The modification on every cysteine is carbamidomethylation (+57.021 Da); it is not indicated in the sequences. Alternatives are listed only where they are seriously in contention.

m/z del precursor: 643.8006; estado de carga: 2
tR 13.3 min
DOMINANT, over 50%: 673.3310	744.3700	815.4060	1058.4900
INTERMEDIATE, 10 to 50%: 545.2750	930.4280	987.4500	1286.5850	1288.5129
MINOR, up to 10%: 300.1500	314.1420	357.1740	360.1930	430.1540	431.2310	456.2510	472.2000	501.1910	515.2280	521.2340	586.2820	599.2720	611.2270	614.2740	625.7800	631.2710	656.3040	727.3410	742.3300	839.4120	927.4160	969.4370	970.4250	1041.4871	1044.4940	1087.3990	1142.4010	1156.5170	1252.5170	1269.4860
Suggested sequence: DIAGDAAQNAANR - confident, 99%
Molecular formula: C50H83N19O21; Calculated mass: 1285.6011 Da; Backbone bonds with an ion: 9 of 12; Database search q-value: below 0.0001; Taxon: Periconia digitata
What each peak is: 300.15 is b3, 314.14 is int. AQN, 357.17 is b4, 360.19 is y3, 431.23 is y4, 472.20 is b5, 521.23 is y11-NH3^2+, 545.28 is y5, 586.28 is a7, 614.27 is b7, 656.30 is y6-NH3, 673.33 is y6, 727.34 is y7-NH3, 742.33 is b8, 744.37 is y7, 815.41 is y8, 927.42 is b10, 930.43 is y9, 969.44 is y10-H2O, 970.43 is y10-NH3, 987.45 is y10, 1058.49 is y11

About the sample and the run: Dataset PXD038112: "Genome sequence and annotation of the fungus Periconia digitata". The sample originates from Periconia digitata. Sample conditions: strain: Y3 (CNCM I-4278); material: mycelium. Peptides were produced with trypsin as the protease. Spectra from timsTOF Pro.